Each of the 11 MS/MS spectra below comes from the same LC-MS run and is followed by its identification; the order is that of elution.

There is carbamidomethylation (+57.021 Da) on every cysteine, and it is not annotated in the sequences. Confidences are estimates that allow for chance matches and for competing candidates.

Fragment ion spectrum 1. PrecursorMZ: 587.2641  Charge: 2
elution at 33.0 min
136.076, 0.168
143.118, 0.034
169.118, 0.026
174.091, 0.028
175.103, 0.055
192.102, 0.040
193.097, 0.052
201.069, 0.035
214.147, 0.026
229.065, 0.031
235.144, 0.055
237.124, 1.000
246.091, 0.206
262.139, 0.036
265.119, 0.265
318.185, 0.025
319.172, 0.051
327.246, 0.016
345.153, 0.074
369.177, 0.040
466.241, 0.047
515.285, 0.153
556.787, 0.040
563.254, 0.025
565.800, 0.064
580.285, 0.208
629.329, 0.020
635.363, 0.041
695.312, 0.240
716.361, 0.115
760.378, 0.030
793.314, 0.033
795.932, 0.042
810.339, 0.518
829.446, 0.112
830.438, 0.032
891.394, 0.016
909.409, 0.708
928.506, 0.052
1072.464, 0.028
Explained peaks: 319.172: y3, 466.241: y4, 580.285: y5, 695.312: y6, 810.339: y7, 909.409: y8, 1072.464: y9, 265.119: b2, 563.254: y5-NH3, 793.314: y7-NH3, 891.394: y8-H2O, 237.124: a2, 136.076: imm(Y)
Assignment: TYVDDNFSGR (confident, 99%)
Likely also present: MNVISNPGVDK, 2+, precursor 587.30. Ions: 246.091: b2, 262.139: y2, 515.285: y5, 629.329: y6, 716.361: y7, 829.446: y8, 928.506: y9

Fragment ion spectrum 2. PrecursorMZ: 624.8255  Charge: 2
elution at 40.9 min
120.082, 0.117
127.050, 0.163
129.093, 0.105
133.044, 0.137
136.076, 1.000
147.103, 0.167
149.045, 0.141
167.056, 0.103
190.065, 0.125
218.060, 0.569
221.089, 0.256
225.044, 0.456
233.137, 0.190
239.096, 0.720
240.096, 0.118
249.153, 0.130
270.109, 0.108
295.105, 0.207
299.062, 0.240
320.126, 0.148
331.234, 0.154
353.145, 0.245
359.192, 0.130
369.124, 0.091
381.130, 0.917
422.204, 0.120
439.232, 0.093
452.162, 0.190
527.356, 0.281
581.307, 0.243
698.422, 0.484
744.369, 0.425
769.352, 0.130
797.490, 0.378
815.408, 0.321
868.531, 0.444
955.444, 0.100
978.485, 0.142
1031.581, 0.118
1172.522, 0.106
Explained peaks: 331.234: y3, 527.356: y5, 698.422: y7, 797.490: y8, 868.531: y9, 1031.581: y10, 218.060: b2, 452.162: b4, 133.044: a1, 190.065: a2, 136.076: imm(Y)
Assignment: CGYAVGNPVAIK (confident, 99%)
Likely also present: DGPYAYGVSYR, 2+, precursor 624.29. Ions: 270.109: b3, 581.307: y5, 744.369: y6, 815.408: y7

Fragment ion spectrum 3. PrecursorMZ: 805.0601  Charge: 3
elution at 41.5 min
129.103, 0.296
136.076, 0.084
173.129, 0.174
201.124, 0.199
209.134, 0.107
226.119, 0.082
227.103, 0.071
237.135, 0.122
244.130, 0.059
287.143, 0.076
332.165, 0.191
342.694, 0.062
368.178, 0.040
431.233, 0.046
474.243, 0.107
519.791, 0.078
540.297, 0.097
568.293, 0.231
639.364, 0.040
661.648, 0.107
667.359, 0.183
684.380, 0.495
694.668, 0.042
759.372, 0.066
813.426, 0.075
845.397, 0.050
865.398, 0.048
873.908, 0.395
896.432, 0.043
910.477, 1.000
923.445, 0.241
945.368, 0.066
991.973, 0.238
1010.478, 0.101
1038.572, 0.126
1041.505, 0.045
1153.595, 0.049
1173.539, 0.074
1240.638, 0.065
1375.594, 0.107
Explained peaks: 474.243: y6, 684.380: y8, 342.694: y8²⁺, 813.426: y9, 910.477: y10, 1038.572: y11, 519.791: y11²⁺, 1153.595: y12, 1240.638: y13, 759.372: y15²⁺, 845.397: y17²⁺, 873.908: y18²⁺, 923.445: y19²⁺, 991.973: y20²⁺, 1041.505: y21²⁺, 694.668: y21³⁺, 201.124: b2, 332.165: b3, 431.233: b4, 568.293: b5, 667.359: b6, 896.432: b9, 1010.478: b10, 1173.539: b11, 1375.594: b13, 865.398: b16²⁺, 173.129: a2, 540.297: a5, 639.364: a6, 227.103: internal-PE, 237.135: internal-VH, 244.130: internal-DK, 368.178: internal-MVH, 136.076: imm(Y)
Assignment: SLMVHVGGDNYSDKPEPLGGGGAR (confident, 99%)

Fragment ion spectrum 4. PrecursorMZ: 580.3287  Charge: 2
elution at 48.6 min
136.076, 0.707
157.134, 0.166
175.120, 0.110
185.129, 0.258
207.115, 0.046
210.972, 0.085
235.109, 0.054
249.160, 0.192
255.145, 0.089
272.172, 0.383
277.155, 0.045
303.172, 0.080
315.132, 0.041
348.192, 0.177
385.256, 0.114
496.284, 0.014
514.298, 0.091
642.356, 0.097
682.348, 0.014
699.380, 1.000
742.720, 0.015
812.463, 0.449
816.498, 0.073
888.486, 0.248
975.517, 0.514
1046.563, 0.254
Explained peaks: 175.120: y1, 272.172: y2, 385.256: y3, 514.298: y4, 642.356: y5, 699.380: y6, 812.463: y7, 975.517: y8, 1046.563: y9, 185.129: b2, 348.192: b3, 888.486: b8, 255.145: y2-NH3, 496.284: y4-H2O, 682.348: y6-NH3, 157.134: a2, 207.115: internal-AY-CO, 235.109: internal-AY, 249.160: internal-YL-CO, 277.155: internal-YL, 315.132: internal-GQE, 136.076: imm(Y)
Assignment: IAYLGQELPR (confident, 99%)

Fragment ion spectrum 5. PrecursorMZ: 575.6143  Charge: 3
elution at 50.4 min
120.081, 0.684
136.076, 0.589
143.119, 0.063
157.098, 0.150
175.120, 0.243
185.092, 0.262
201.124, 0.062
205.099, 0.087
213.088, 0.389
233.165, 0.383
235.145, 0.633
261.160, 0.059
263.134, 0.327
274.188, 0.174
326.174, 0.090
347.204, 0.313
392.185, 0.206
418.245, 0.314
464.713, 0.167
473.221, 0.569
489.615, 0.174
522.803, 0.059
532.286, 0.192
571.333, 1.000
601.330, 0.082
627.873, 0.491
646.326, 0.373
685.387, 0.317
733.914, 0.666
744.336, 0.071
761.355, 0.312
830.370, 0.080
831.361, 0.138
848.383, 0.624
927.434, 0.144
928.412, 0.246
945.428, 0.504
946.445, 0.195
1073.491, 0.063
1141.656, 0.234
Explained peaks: 175.120: y1, 347.204: y3, 418.245: y4, 532.286: y5, 646.326: y6, 761.355: y7, 848.383: y8, 945.428: y9, 473.221: y9²⁺, 1073.491: y11, 263.134: b2, 392.185: b3, 744.336: y7-NH3, 830.370: y8-H2O, 831.361: y8-NH3, 927.434: y9-H2O, 928.412: y9-NH3, 464.713: y9-NH3²⁺, 235.145: a2, 157.098: internal-PS-CO, 185.092: internal-PS, 205.099: internal-FG, 233.165: internal-LF-CO, 261.160: internal-LF, 120.081: imm(F), 136.076: imm(Y)
Assignment: YVELFGAPSDNNAATR (confident, 99%)

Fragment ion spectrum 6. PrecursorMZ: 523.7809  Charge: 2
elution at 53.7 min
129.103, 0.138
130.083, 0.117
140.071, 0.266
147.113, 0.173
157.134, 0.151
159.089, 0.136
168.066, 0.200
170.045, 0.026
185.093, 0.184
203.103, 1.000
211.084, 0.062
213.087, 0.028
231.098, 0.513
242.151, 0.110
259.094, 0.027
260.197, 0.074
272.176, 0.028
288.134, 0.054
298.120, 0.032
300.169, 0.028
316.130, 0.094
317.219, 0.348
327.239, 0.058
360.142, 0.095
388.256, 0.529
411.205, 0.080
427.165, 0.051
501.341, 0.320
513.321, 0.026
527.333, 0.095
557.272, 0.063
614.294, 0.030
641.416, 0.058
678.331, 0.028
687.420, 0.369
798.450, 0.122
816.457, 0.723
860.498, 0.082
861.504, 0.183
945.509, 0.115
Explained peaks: 147.113: y1, 260.197: y2, 317.219: y3, 388.256: y4, 501.341: y5, 687.420: y6, 816.457: y7, 945.509: y8, 231.098: b2, 360.142: b3, 129.103: y1-H2O, 798.450: y7-H2O, 213.087: b2-H2O, 203.103: a2, 242.151: internal-LAG, 259.094: internal-EE, 272.176: internal-WL-CO, 288.134: internal-EW-CO, 298.120: internal-EW-H2O, 300.169: internal-WL, 316.130: internal-EW, 159.089: imm(W)
Assignment: TEEWLAGLK (confident, 99%)

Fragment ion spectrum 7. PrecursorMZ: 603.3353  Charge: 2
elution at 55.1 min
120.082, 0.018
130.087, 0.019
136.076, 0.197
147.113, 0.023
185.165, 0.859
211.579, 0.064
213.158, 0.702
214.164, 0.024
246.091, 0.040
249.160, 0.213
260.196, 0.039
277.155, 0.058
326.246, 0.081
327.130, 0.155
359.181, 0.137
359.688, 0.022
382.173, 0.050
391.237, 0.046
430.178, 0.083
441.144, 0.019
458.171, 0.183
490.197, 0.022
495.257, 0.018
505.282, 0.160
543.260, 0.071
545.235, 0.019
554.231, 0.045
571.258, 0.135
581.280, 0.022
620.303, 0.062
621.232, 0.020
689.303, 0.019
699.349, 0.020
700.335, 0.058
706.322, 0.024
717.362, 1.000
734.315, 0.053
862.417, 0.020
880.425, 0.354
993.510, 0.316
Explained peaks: 147.113: y1, 260.196: y2, 391.237: y3, 505.282: y4, 620.303: y5, 717.362: y6, 359.181: y6²⁺, 880.425: y7, 993.510: y8, 213.158: b2, 326.246: b3, 130.087: y1-NH3, 699.349: y6-H2O, 700.335: y6-NH3, 862.417: y7-H2O, 185.165: a2, 246.091: internal-NM, 249.160: internal-IY-CO, 277.155: internal-IY, 327.130: internal-PDN, 458.171: internal-PDNM, 490.197: internal-YPDN, 571.258: internal-PDNML, 136.076: imm(Y), 214.164: b2 13C
Assignment: LVIYPDNMLK (confident, 99%)

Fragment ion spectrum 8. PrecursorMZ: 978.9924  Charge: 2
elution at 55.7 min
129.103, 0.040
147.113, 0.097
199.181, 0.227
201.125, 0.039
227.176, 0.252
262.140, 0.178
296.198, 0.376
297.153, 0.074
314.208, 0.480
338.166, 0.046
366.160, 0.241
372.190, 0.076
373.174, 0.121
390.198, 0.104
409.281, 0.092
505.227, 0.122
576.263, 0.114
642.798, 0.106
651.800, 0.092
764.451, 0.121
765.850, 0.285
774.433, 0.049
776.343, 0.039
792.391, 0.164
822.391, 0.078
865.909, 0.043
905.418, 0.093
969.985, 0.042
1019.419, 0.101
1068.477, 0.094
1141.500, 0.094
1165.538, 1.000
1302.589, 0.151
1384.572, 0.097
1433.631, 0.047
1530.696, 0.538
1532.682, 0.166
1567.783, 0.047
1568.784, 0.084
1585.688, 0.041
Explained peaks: 147.113: y1, 262.140: y2, 390.198: y3, 505.227: y4, 576.263: y5, 905.418: y8, 1068.477: y9, 1165.538: y10, 1302.589: y11, 651.800: y11²⁺, 1433.631: y12, 1530.696: y13, 765.850: y13²⁺, 822.391: y14²⁺, 865.909: y15²⁺, 227.176: b2, 314.208: b3, 1567.783: b14, 129.103: y1-H2O, 372.190: y3-H2O, 373.174: y3-NH3, 642.798: y11-H2O²⁺, 296.198: b3-H2O, 409.281: b4-H2O, 774.433: b7-H2O, 199.181: a2, 969.985: prec-H2O²⁺, 201.125: internal-LS, 366.160: internal-PMH, 1568.784: b14 13C
Assignment: ILSLPMHPYLSEADQDK (confident, 99%)

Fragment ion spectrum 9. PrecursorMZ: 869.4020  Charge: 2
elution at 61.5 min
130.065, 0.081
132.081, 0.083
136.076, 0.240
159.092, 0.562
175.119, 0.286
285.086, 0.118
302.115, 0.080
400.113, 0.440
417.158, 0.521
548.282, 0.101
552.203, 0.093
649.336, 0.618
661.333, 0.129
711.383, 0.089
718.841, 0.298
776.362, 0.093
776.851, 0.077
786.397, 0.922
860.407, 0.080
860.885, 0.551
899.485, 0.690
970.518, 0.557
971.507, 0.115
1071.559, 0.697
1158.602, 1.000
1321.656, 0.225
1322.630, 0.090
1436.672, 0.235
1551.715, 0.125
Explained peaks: 175.119: y1, 548.282: y4, 649.336: y5, 786.397: y6, 899.485: y7, 970.518: y8, 1071.559: y9, 1158.602: y10, 1321.656: y11, 661.333: y11²⁺, 1436.672: y12, 718.841: y12²⁺, 1551.715: y13, 776.362: y13²⁺, 302.115: b2, 860.407: prec-H2O²⁺, 860.885: prec-NH3²⁺, 136.076: imm(Y), 159.092: imm(W)
Assignment: WDDYSTALHTMLER (confident, 99%)

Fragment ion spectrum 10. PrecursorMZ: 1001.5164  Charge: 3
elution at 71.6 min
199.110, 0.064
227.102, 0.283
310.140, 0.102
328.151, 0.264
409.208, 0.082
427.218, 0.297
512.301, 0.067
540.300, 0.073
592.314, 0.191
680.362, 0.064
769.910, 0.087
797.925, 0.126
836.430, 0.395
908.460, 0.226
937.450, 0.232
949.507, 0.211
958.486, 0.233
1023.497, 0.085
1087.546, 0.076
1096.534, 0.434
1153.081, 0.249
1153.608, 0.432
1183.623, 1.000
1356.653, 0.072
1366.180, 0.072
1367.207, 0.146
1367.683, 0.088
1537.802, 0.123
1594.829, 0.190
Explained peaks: 836.430: y8, 949.507: y9, 1183.623: y11, 592.314: y11²⁺, 1537.802: y15, 1594.829: y16, 797.925: y16²⁺, 958.486: y19²⁺, 1096.534: y21²⁺, 1153.081: y22²⁺, 1366.180: y26²⁺, 1087.546: b10, 680.362: b7-H2O, 227.102: internal-PE, 310.140: internal-PET-H2O, 328.151: internal-PET, 427.218: internal-PETV, 540.300: internal-PETVI
Assignment: TGLPETVIFETGYGPSGLPHIGTFGEVAR (probable, 90%)

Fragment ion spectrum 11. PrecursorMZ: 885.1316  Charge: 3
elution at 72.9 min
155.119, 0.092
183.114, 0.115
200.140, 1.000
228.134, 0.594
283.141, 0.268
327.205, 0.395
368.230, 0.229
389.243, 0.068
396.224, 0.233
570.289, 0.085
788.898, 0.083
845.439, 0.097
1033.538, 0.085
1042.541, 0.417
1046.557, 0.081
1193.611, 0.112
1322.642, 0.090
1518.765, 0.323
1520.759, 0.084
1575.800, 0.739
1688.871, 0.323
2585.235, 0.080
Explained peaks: 389.243: y3, 1046.557: y9, 1193.611: y10, 1322.642: y11, 1518.765: y13, 1575.800: y14, 1688.871: y15, 1042.541: y19²⁺, 228.134: b2, 327.205: b3, 570.289: b5, 1033.538: y19-H2O²⁺, 200.140: a2, 283.141: internal-PAN, 396.224: internal-PANI
Assignment: NLVNEPANILGPVEFAEEAEKLEK (probable, 90%)

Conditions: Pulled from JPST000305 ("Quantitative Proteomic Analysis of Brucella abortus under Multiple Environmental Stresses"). The biological source of the sample is Brucella abortus. Peptides were produced with trypsin as the protease. MS/MS acquired on Q Exactive.